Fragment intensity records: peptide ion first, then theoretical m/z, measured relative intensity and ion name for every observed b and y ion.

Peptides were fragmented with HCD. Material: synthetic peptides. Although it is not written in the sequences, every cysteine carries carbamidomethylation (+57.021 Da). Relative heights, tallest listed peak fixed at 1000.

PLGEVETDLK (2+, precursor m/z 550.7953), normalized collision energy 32
147.113	240 y1
211.144	375 b2
260.197	371 y2
268.166	93 b3
375.224	56 y3
397.208	144 b4
476.271	138 y4
496.277	39 b5
605.314	111 y5
625.319	42 b6
704.383	173 y6
833.425	51 y7
841.394	145 b8
890.447	1000 y8
954.478	19 b9
1003.531	386 y9

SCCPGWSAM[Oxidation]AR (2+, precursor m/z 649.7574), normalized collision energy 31
175.119	30 y1
246.156	25 y2
248.070	361 b2
393.191	19 y3
408.101	178 b3
446.211	132 y8^2
464.229	63 y4
526.226	233 y9^2
551.261	292 y5
562.175	9 b5
606.241	3 y10^2
737.340	95 y6
748.254	17 b6
794.361	153 y7
891.414	1000 y8
1051.445	209 y9

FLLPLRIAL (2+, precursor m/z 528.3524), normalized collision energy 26
132.102	22 y1
203.139	11 y2
261.160	648 b2
341.734	168 y6^2
374.244	88 b3
398.276	171 y7^2
462.805	13 b8^2
472.324	13 y4
585.408	19 y5
682.461	1000 y6
740.482	8 b6
795.545	383 y7
853.566	14 b7
908.629	21 y8
924.603	24 b8

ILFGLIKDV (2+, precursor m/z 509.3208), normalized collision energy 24
118.086	26 y1
227.175	471 b2
233.113	50 y2
361.208	85 y3
374.244	47 b3
396.237	172 y7^2
431.265	60 b4
450.781	14 b8^2
452.779	33 y8^2
474.292	83 y4
544.349	54 b5
587.376	44 y5
644.398	271 y6
657.433	32 b6
785.528	19 b7
791.466	1000 y7
900.555	36 b8
904.550	109 y8

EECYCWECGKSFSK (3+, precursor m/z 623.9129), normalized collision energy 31
147.113	136 y1
234.145	161 y2
259.092	88 b2
327.184	30 y6^2
381.213	57 y3
407.200	155 y7^2
419.123	44 b3
468.245	193 y4
471.721	117 y8^2
564.761	438 y9^2
582.186	7 b4
596.340	55 y5
644.776	1000 y10^2
653.362	187 y6
726.308	487 y11^2
806.323	335 y12^2
813.392	300 y7
870.844	25 y13^2
942.435	296 y8
1128.514	205 y9
1288.545	77 y10

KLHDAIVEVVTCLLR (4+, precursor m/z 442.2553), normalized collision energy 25
175.119	75 y1
247.640	19 b4^2
281.163	87 y4^2
283.158	39 b5^2
288.203	144 y2
331.686	298 y5^2
339.700	39 b6^2
381.221	53 y6^2
389.235	90 b7^2
401.287	282 y3
402.568	99 b11^3
430.755	20 y7^2
453.756	729 b8^2
494.272	29 b4
495.276	16 y8^2
503.290	1000 b9^2
552.824	146 b10^2
561.318	476 y4
565.309	41 b5
603.348	23 b11^2
662.365	795 y5
678.393	37 b6
761.434	56 y6
777.462	46 b7
906.504	232 b8
1005.573	87 b9

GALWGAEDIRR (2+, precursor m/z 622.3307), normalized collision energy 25
175.119	496 y1
242.150	251 b3
331.220	47 y2
408.720	131 y7^2
428.229	231 b4
444.304	1000 y3
485.251	109 b5
501.759	610 y8^2
556.288	114 b6
558.301	414 y9^2
559.331	255 y4
685.330	163 b7
688.374	48 y5
759.411	105 y6
800.357	395 b8
816.432	464 y7
1002.512	191 y8
1069.542	443 b10

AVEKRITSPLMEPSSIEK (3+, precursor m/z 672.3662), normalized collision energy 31
147.113	154 y1
171.113	229 b2
276.155	155 y2
292.679	14 b5^2
300.155	23 b3
330.682	163 y6^2
389.239	60 y3
399.745	15 b7^2
443.261	77 b8^2
460.723	10 y8^2
476.271	77 y4
491.788	180 b9^2
548.330	322 b10^2
563.304	86 y5
565.792	159 y10^2
584.352	33 b5
609.308	17 y11^2
613.850	127 b11^2
660.356	1000 y6
678.371	207 b12^2
726.898	20 b13^2
770.414	16 b14^2
789.399	264 y7
794.424	51 y14^2
798.483	54 b7
813.930	37 b15^2
858.472	82 y15^2
870.472	9 b16^2
885.515	131 b8
920.439	440 y8
922.993	232 y16^2
934.993	11 b17^2
972.527	13 y17^2
1033.523	90 y9
1095.652	107 b10
1130.576	67 y10
1217.608	18 y11
1226.693	44 b11
1355.735	64 b12

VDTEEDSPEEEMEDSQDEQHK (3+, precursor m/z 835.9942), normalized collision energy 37
147.113	207 y1
215.103	237 b2
284.172	1000 y2
412.230	276 y3
541.273	483 y4
656.300	532 y5
784.358	151 y6
871.390	824 y7
986.417	549 y8
1115.460	437 y9
1391.516	139 b12
1520.558	137 b13

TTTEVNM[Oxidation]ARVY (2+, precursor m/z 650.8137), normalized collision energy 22
182.081	106 y1
203.103	562 b2
281.150	304 y2
304.150	43 b3
385.187	7 y6^2
433.193	344 b4
434.721	55 y7^2
437.251	262 y3
499.242	35 y8^2
508.288	332 y4
510.743	401 b9^2
532.261	258 b5
549.766	1000 y9^2
560.277	619 b10^2
600.290	137 y10^2
646.304	44 b6
655.323	194 y5
769.366	972 y6
793.340	71 b7
864.377	37 b8
868.435	537 y7
997.477	339 y8
1020.478	190 b9
1098.525	539 y9
1119.546	49 b10

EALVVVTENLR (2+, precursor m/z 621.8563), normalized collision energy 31
175.119	34 y1
201.087	310 b2
288.203	11 y2
314.171	334 b3
366.206	2 y6^2
402.246	47 y3
413.239	134 b4
415.740	6 y7^2
512.308	47 b5
531.289	71 y4
632.336	337 y5
731.405	654 y6
830.473	1000 y7
841.467	8 b8
929.541	366 y8
1042.625	68 y9
1113.663	3 y10

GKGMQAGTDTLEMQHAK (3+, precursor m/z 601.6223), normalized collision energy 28
147.113	191 y1
186.124	328 b2
218.150	93 y2
307.658	59 y5^2
355.209	309 y3
428.721	169 y7^2
474.216	231 b10^2
479.245	105 y8^2
502.244	316 b5
573.281	206 b6
614.308	533 y5
651.311	91 y12^2
731.350	68 b8
743.350	1000 y6
809.372	462 y15^2
846.377	285 b9
856.435	302 y7
947.425	391 b10
1060.509	77 b11
1072.509	109 y9

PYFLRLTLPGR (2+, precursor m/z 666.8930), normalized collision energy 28
175.119	873 y1
261.123	493 b2
329.193	752 y3
406.759	86 y7^2
408.192	419 b3
442.277	184 y4
536.835	92 y9^2
543.325	415 y5
656.409	725 y6
677.377	374 b5
891.509	206 b7
1004.593	1000 b8
1158.667	521 b10